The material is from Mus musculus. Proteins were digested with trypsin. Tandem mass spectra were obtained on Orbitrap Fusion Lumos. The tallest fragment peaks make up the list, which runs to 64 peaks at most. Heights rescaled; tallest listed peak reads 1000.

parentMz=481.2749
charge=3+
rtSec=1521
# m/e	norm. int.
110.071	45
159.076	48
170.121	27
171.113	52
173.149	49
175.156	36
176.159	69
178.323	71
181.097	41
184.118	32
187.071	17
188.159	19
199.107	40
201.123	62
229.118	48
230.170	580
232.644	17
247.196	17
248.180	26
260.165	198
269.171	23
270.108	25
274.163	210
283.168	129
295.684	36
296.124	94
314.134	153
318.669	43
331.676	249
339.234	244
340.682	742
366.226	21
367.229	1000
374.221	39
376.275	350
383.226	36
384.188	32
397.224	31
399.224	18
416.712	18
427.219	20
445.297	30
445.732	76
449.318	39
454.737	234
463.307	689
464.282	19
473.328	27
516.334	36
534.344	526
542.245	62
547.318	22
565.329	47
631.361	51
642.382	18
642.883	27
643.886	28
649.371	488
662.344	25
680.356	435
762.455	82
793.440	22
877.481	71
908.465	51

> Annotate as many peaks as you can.
b1 at 367.229, b4^2 at 340.682, y2 at 463.307, tag ion at 230.170, y3 at 534.344, y4 at 649.371, b4 at 680.356, y1 at 376.275, b4-18^2 at 331.676, a1 at 339.234, b6^2 at 454.737, b3-18^2 at 274.163, int PTD at 314.134, b3^2 at 283.168, int PTD-18 at 296.124, y5 at 762.455, b6-18^2 at 445.732, y6 at 877.481, int PTDLD at 542.245, int DL-28 at 201.123, int PT-28 at 171.113, b6 at 908.465, y4-18 at 631.361, int DL at 229.118, int AS at 159.076, b3 at 565.329, imm. H at 110.071, int PT-18 at 181.097, int PT at 199.107, y3-18 at 516.334, b1^2 at 184.118, b5^2 at 397.224, y2-18 at 445.297, b4-18 at 662.344, b5 at 793.440, b3-18 at 547.318, int PTDL at 427.219, b2 at 464.282, b2^2 at 232.644, int DA at 187.071

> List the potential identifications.
[TMT6plex]-HPTDLDASK[TMT6plex]
Probability: 0.99

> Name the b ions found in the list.
b1, b2, b3, b4, b5 and b6.

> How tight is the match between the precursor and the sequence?
The theoretical value, m/z 481.2732, yields a relative error of +3.5 ppm.